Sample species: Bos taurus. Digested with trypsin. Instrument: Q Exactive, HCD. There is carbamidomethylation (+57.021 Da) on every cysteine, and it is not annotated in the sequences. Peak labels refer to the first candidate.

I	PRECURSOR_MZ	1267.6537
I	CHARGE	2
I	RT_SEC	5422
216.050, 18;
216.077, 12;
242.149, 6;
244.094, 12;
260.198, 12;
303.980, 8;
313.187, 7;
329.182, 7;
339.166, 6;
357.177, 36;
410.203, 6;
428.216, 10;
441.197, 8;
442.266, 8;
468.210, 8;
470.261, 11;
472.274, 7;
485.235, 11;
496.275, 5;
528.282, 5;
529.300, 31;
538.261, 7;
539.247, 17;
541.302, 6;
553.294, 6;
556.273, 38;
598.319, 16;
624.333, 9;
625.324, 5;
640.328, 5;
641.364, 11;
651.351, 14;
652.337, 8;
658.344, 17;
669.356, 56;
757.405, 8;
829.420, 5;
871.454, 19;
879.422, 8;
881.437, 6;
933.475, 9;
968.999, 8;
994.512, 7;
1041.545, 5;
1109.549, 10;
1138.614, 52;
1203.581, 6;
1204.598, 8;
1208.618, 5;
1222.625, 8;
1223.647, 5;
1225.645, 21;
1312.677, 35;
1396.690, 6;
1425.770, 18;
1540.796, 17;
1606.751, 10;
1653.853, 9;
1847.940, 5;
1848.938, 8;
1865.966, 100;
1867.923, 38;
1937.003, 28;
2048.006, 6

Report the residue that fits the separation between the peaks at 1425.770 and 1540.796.
The interval measures 115.026 and matches aspartate (D), residue mass 115.027.

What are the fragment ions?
{"y2 +IK": 260.198, "y4 +PD": 472.274, "y5 +G": 529.300, "y6 +E": 658.344, "y7 +V": 757.405, "y8 +N": 871.454, "y10 +GI": 1041.545, "y11 +P": 1138.614, "y12 +S": 1225.645, "y13 +S": 1312.677, "y14 +I": 1425.770, "y15 +D": 1540.796, "y16 +L": 1653.853, "y18 +PD": 1865.966, "y18^2": 933.475, "y19 +A": 1937.003, "y19^2": 968.999, "b4": 357.177, "b5 +I": 470.261, "b6 +Q": 598.319, "b7 +A": 669.356, "b9 +PD": 881.437, "b10 +L": 994.512, "b11 +D": 1109.549, "b12 +I": 1222.625, "b14 +SS": 1396.690, "y6-H2O": 640.328, "y12-NH3": 1208.618, "y18-H2O": 1847.940, "y18-NH3": 1848.938, "y20-NH3": 2048.006, "b4-H2O": 339.166, "b7-H2O": 651.351, "b7-NH3": 652.337, "b12-H2O": 1204.598, "a4": 329.182, "a5": 442.266, "a7": 641.364, "int(IQ)": 242.149, "int(GGE)": 244.094, "int(IQA)": 313.187, "int(GEIQ)": 428.216, "int(PDLD)": 441.197}

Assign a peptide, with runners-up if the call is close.
#1 IGGEIQAPDLDISSPGINVEGPDIK (confidence 0.99)

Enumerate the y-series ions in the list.
y2, y4, y5, y6, y7, y8, y10, y11, y12, y13, y14, y15, y16, y18 and y19.

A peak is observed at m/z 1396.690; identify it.
m/z 1396.690 is assigned as b14, that is, the first 14 residues (IGGEIQAPDLDISS), charge 1+.